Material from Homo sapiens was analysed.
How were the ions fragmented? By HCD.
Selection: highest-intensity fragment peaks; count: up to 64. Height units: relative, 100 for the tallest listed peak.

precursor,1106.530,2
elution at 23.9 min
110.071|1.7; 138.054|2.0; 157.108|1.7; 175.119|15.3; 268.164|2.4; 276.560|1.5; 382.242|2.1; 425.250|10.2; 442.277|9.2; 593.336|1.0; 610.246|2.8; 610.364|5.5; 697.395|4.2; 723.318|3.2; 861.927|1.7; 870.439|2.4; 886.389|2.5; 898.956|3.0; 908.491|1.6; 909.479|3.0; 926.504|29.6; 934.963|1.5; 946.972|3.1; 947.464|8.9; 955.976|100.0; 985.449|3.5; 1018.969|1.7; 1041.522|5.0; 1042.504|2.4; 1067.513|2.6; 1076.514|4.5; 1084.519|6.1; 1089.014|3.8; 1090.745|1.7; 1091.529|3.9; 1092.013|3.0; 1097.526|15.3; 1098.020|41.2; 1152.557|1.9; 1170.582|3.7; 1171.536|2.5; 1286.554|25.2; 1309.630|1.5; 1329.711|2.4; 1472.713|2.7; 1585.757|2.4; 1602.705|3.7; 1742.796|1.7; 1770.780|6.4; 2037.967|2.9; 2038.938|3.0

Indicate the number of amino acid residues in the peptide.
Length: 19 residues.

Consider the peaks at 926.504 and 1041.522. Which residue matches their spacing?
The separation is 115.018, consistent with aspartate (D) at residue mass 115.027.

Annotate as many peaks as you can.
[(110.071, "imm H"), (157.108, "y1-H2O"), (175.119, "y1"), (268.164, "PGL internal"), (425.250, "y4-NH3"), (442.277, "y4"), (593.336, "y6-NH3"), (610.246, "b5"), (610.364, "y6"), (697.395, "y7"), (723.318, "b6"), (861.927, "y15-NH3 2+"), (870.439, "y15 2+"), (886.389, "b7"), (898.956, "y16 2+"), (908.491, "y9-H2O"), (909.479, "y9-NH3"), (926.504, "y9"), (946.972, "y17-H2O 2+"), (947.464, "y17-NH3 2+"), (955.976, "y17 2+"), (1041.522, "y10"), (1042.504, "b8"), (1097.526, "prec-H2O 2+"), (1098.020, "prec-NH3 2+"), (1152.557, "y11-H2O"), (1170.582, "y11"), (1171.536, "b9"), (1286.554, "b10"), (1309.630, "y12-NH3"), (1472.713, "y13-NH3"), (1602.705, "b13"), (1742.796, "a15"), (1770.780, "b15"), (2037.967, "b18")]

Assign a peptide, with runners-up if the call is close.
WDNGHLYREDQTSPAPGLR - 0.99

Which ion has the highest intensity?
The identity of the m/z 955.976 peak is y17 2+: the last 17 residues (NGHLYREDQTSPAPGLR), charge 2+.

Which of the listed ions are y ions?
y1, y4, y6, y7, y9, y10, y11, y15, y16 and y17.

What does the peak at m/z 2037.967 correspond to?
At m/z 2037.967: b18, corresponding to the first 18 residues (WDNGHLYREDQTSPAPGL), charge 1+.